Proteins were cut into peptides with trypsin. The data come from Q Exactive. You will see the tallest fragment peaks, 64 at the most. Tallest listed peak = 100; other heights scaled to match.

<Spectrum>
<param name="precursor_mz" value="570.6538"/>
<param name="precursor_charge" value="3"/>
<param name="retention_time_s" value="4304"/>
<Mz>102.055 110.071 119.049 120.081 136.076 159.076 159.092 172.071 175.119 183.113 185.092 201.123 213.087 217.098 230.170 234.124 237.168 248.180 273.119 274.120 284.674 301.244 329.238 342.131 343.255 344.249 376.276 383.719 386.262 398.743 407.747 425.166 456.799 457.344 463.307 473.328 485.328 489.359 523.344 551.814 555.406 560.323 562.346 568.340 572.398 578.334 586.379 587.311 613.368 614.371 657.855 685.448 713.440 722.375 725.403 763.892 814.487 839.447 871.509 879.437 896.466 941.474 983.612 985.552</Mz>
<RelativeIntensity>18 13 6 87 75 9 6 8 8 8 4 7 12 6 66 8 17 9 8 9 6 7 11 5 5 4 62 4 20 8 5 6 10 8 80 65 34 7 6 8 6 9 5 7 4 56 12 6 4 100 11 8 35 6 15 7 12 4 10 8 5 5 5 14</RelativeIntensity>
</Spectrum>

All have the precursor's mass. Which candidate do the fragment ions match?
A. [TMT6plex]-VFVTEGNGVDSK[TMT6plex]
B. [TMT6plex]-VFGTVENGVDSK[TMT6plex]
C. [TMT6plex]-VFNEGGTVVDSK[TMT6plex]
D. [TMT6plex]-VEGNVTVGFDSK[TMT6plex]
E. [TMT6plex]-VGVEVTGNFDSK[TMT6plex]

E, [TMT6plex]-VGVEVTGNFDSK[TMT6plex].

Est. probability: 99%
Ion assignments:
Imm-E	102.055
Imm-F	120.081
internal TG	159.076
internal GN	172.071
internal VT-H2O	183.113
internal VT	201.123
cleaved tag	230.170
internal TGN	273.119
a(1)	301.244
b(1)	329.238
y(1)	376.276
b(2)	386.262
y(2)	463.307
b(3)	485.328
y(3)-H2O	560.323
y(3)	578.334
a(4)	586.379
b(4)	614.371
a(5)	685.448
b(5)	713.440
y(4)	725.403
b(6)	814.487
y(5)	839.447
b(7)	871.509
y(6)-NH3	879.437
y(6)	896.466
b(8)	985.552